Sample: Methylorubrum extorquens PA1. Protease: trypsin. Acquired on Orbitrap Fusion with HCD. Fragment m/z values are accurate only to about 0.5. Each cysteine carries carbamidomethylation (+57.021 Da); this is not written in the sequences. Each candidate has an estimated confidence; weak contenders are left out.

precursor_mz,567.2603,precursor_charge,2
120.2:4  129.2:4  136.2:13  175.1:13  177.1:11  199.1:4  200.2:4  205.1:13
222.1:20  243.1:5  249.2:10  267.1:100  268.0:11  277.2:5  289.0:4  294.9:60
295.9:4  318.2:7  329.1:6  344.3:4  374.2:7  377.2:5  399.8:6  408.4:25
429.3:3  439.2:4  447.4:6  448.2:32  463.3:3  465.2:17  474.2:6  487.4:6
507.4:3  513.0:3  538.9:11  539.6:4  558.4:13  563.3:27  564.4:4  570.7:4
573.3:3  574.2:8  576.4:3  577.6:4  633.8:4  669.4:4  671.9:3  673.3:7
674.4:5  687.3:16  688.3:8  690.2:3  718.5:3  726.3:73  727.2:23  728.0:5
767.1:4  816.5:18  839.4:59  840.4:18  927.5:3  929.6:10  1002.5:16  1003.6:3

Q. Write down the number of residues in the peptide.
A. 9 residues in total.

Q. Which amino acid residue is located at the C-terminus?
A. Arginine (R)

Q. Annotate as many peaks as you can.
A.
267.1: a2
726.3: y6
294.9: b2
839.4: y7
448.2: y4
563.3: y5
408.4: b3
727.2: y6 iso1
840.4: y7 iso1
1002.5: y8
136.2: immonium Y
175.1: y1
558.4: p-H2O++
277.2: b2-H2O
377.2: y3
564.4: y5 iso1
1003.6: y8 iso1

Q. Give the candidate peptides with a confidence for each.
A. MYIYDAAMR
Assignment confidence: 99%

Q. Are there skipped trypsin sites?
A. No, none.

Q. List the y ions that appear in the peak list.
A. y1, y3, y4, y5, y6, y7 and y8.

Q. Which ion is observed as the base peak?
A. The ion a2 accounts for m/z 267.1: the first 2 residues (MY), charge 1+, minus CO.

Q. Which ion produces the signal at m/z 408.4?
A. The annotation at m/z 408.4 is b3, which stands for the first 3 residues (MYI), charge 1+.